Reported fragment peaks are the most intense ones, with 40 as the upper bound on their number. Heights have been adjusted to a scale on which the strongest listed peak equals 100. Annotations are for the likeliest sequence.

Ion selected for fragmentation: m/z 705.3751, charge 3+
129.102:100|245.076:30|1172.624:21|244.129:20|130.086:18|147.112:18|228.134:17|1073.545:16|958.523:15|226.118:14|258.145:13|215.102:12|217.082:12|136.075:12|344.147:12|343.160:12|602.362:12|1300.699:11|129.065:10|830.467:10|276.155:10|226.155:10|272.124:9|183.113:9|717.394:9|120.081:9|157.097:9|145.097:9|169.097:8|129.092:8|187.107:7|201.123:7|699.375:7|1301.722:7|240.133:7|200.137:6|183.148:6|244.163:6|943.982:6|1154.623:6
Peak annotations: [(129.102, "y1-H2O"), (245.076, "int(DE)"), (1172.624, "y10"), (244.129, "int(DK)"), (130.086, "y1-NH3"), (147.112, "y1"), (228.134, "b3"), (1073.545, "y9"), (958.523, "y8"), (258.145, "y2-H2O"), (215.102, "int(VD)"), (217.082, "int(DE-CO)"), (343.160, "b4"), (602.362, "y5"), (1300.699, "y11"), (129.065, "b2"), (830.467, "y7"), (276.155, "y2"), (272.124, "int(GVD)"), (717.394, "y6"), (157.097, "int(GV)"), (187.107, "int(VD-CO)"), (699.375, "b13++"), (200.137, "a3"), (943.982, "y16++"), (1154.623, "y10-H2O")]
Interpretation: AGVDEVDKKVDQLDRAVEK
Assignment confidence: confident, 99%
PTMs: none
Formula: C89H152N26O33
Matched intensity: 77%
Cleavages seen: 12 of 18

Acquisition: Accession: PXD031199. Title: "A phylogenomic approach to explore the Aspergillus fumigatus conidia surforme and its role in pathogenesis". Trypsin shaving of the conidial surface of four Aspergillus species (A. fumigatus, A. fischeri, A. oerlinghausenensis, A. lentulus) in resting and swollen (4 h germinated) conidia. The aim is to find surface proteins unique to A. fumigatus. Three biological replicates per species. The digestion used trypsin. Instrument = Q Exactive HF.